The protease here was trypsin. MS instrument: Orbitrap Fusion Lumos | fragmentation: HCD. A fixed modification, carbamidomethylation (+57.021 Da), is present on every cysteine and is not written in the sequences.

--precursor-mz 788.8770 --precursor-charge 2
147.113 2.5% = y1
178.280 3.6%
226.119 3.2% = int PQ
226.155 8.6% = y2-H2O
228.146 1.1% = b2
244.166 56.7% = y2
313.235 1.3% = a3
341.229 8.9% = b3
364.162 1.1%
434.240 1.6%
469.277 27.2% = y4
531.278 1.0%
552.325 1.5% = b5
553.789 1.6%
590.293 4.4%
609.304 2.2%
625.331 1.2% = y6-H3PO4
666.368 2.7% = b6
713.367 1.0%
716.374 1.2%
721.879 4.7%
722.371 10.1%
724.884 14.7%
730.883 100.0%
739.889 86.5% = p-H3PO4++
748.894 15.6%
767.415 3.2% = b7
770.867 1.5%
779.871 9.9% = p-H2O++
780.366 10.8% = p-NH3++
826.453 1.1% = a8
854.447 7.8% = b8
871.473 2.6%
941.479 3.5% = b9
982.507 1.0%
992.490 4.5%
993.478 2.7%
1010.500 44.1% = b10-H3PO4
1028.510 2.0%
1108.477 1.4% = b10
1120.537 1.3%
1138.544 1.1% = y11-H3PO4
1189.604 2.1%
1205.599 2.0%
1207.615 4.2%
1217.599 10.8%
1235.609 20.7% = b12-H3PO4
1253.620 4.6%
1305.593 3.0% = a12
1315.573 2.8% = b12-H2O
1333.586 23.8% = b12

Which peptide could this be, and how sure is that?
RALPNNTSSS(ph)PQPK
ID confidence: 98%

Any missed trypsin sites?
The number of missed sites is 1: after R1.

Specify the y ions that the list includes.
y1, y2 and y4.

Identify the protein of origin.
Cellular tumor antigen p53 (TP53, P04637, Homo sapiens), residues 306 to 319.

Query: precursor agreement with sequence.
We calculate m/z 788.8776, so the error is -0.8 ppm.